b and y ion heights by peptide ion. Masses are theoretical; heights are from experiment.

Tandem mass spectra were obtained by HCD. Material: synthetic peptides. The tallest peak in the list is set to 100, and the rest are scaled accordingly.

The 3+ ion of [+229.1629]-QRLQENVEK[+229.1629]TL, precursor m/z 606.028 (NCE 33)
peak 132.102 8 = y1
peak 233.150 22 = y2
peak 257.669 31 = b2^2+
peak 314.211 17 = b3^2+
peak 358.229 8 = b1
peak 378.240 11 = b4^2+
peak 442.761 94 = b5^2+
peak 499.783 81 = b6^2+
peak 549.317 64 = b7^2+
peak 590.407 92 = y3
peak 613.838 100 = b8^2+
peak 627.414 8 = b3
peak 719.450 100 = y4
peak 729.927 8 = y10^2+
peak 818.518 33 = y5
peak 932.561 39 = y6
peak 1061.604 8 = y7
peak 1226.669 8 = b8

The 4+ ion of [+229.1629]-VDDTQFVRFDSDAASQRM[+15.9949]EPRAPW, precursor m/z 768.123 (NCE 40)
peak 205.097 11 = y1
peak 302.150 63 = y2
peak 329.239 14 = b1
peak 373.187 9 = y3
peak 444.266 24 = b2
peak 529.288 3 = y4
peak 559.292 66 = b3
peak 595.822 7 = b8^2+
peak 626.341 100 = y5
peak 660.340 16 = b4
peak 669.356 4 = b9^2+
peak 708.346 7 = y12^2+
peak 723.357 16 = b17^3+
peak 726.870 31 = b10^2+
peak 755.383 9 = y6
peak 770.386 7 = b11^2+
peak 788.399 37 = b5
peak 827.899 87 = b12^2+
peak 863.418 33 = b13^2+
peak 898.936 20 = b14^2+
peak 935.467 16 = b6
peak 942.452 9 = b15^2+
peak 1006.482 7 = b16^2+

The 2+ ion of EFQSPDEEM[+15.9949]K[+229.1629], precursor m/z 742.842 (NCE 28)
peak 277.118 8 = b2
peak 376.276 14 = y1
peak 405.177 22 = b3
peak 492.209 17 = b4
peak 497.242 100 = y6^2+
peak 523.311 13 = y2
peak 540.758 49 = y7^2+
peak 604.787 11 = y8^2+
peak 652.354 20 = y3
peak 781.396 11 = y4
peak 896.423 11 = y5
peak 993.476 77 = y6
peak 1080.508 37 = y7

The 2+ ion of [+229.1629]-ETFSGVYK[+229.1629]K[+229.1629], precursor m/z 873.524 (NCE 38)
peak 359.213 100 = b1
peak 376.276 99 = y1
peak 460.260 74 = b2
peak 685.890 32 = b8^2+
peak 694.421 29 = y8^2+
peak 733.534 26 = y2
peak 751.382 54 = b5
peak 850.451 36 = b6
peak 896.597 59 = y3
peak 1052.687 55 = y5
peak 1139.719 62 = y6
peak 1286.787 37 = y7
peak 1387.835 49 = y8

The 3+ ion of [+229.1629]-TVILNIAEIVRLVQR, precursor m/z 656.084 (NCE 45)
peak 175.119 57 = y1
peak 303.178 7 = y2
peak 331.218 35 = b1
peak 336.219 1 = y5^2+
peak 385.753 4 = y6^2+
peak 430.286 75 = b2
peak 442.295 17 = y7^2+
peak 506.817 1 = y8^2+
peak 515.330 13 = y4
peak 543.370 100 = b3
peak 598.877 3 = y10^2+
peak 655.899 4 = y11^2+
peak 656.454 57 = b4
peak 671.431 1 = y5
peak 712.441 8 = y12^2+
peak 726.461 8 = b11^2+
peak 768.983 8 = y13^2+
peak 770.497 74 = y6
peak 783.003 1 = b12^2+
peak 818.517 6 = y14^2+
peak 883.584 11 = y7
peak 896.567 2 = b14^2+
peak 954.619 6 = b7
peak 1012.626 3 = y8
peak 1083.663 12 = y9
peak 1196.747 3 = y10
peak 1310.790 3 = y11
peak 1423.874 2 = y12

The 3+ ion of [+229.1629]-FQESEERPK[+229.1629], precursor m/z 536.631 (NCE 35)
peak 237.168 13 = y2^2+
peak 315.218 26 = y3^2+
peak 376.276 11 = y1
peak 377.239 9 = b1
peak 379.740 100 = y4^2+
peak 473.328 57 = y2
peak 487.777 38 = y6^2+
peak 505.297 10 = b2
peak 552.298 4 = y7^2+
peak 568.283 24 = b7^2+
peak 616.328 14 = y8^2+
peak 634.340 21 = b3
peak 721.372 9 = b4
peak 850.414 31 = b5
peak 979.457 6 = b6

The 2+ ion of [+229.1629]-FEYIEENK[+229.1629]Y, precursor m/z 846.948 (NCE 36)
peak 377.239 38 = b1
peak 506.281 90 = b2
peak 539.339 25 = y2
peak 653.382 43 = y3
peak 669.345 89 = b3
peak 756.411 15 = b8^2+
peak 782.425 86 = y4
peak 911.467 100 = y5
peak 1024.551 34 = y6
peak 1040.514 36 = b6
peak 1154.557 25 = b7
peak 1187.615 32 = y7
peak 1316.657 24 = y8

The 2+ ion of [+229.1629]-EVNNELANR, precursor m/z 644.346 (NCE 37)
peak 175.119 50 = y1
peak 289.162 7 = y2
peak 359.213 48 = b1
peak 360.199 8 = y3
peak 458.281 24 = b2
peak 473.283 37 = y4
peak 572.324 29 = b3
peak 602.326 9 = y5
peak 686.367 46 = b4
peak 716.369 11 = y6
peak 815.410 100 = b5
peak 830.411 25 = y7
peak 928.494 35 = b6
peak 929.480 62 = y8
peak 999.531 24 = b7
peak 1113.574 27 = b8

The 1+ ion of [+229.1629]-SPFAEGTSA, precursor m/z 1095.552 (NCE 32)
peak 177.087 3 = y2
peak 317.202 100 = b1
peak 414.255 4 = b2
peak 464.199 4 = y5
peak 535.236 6 = y6
peak 561.323 56 = b3
peak 632.361 60 = b4
peak 682.304 2 = y7
peak 761.403 68 = b5
peak 779.357 39 = y8
peak 818.425 32 = b6
peak 919.472 32 = b7
peak 1006.504 14 = b8

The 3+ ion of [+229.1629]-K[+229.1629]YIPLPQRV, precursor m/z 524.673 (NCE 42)
peak 250.153 2 = y4^2+
peak 274.187 3 = y2
peak 294.218 42 = b1^2+
peak 375.749 84 = b2^2+
peak 402.246 2 = y3
peak 432.291 100 = b3^2+
peak 480.818 9 = b4^2+
peak 499.299 26 = y4
peak 537.360 42 = b5^2+
peak 587.428 9 = b1
peak 612.383 7 = y5
peak 649.915 5 = b7^2+
peak 709.436 82 = y6
peak 750.491 8 = b2
peak 822.520 5 = y7
peak 863.576 6 = b3
peak 985.583 7 = y8
peak 1073.712 2 = b5